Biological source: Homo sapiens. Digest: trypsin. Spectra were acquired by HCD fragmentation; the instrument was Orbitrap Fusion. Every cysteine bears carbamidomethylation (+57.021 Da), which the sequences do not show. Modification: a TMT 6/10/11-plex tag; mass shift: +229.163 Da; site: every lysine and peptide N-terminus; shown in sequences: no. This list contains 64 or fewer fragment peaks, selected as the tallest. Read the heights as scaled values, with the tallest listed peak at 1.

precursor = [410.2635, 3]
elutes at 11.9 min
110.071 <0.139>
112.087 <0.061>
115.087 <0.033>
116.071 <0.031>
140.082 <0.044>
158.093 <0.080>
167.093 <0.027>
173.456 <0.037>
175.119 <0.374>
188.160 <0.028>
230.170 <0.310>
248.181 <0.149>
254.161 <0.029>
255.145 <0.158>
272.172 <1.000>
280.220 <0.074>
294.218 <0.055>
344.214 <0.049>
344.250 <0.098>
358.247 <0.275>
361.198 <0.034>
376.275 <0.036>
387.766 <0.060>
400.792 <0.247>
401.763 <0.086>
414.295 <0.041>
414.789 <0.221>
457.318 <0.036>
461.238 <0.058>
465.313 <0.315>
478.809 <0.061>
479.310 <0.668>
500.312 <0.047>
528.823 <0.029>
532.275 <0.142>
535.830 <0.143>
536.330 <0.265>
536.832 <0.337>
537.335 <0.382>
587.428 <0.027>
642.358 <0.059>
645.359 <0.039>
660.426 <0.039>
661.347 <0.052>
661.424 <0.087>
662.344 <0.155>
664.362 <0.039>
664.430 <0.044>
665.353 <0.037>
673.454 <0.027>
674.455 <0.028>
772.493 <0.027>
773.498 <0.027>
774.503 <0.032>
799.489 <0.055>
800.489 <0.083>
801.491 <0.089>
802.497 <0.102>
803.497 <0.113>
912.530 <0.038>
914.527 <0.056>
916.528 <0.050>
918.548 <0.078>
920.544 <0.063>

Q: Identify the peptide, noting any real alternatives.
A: {"AGKLEPR": "highly likely"}

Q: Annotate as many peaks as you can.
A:
* 112.087 = Imm-R-NH3
* 158.093 = y1-NH3
* 175.119 = y1
* 230.170 = whole tag
* 254.161 = y2-H2O
* 255.145 = y2-NH3
* 272.172 = y2
* 358.247 = b3^2+
* 414.789 = b4^2+
* 479.310 = b5^2+

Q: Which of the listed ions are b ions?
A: b3, b4 and b5.

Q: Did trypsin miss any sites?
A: Yes; the enzyme missed 1, after K3.

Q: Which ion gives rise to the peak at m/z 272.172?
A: m/z 272.172, ion y2, the last 2 residues (PR), charge 1+.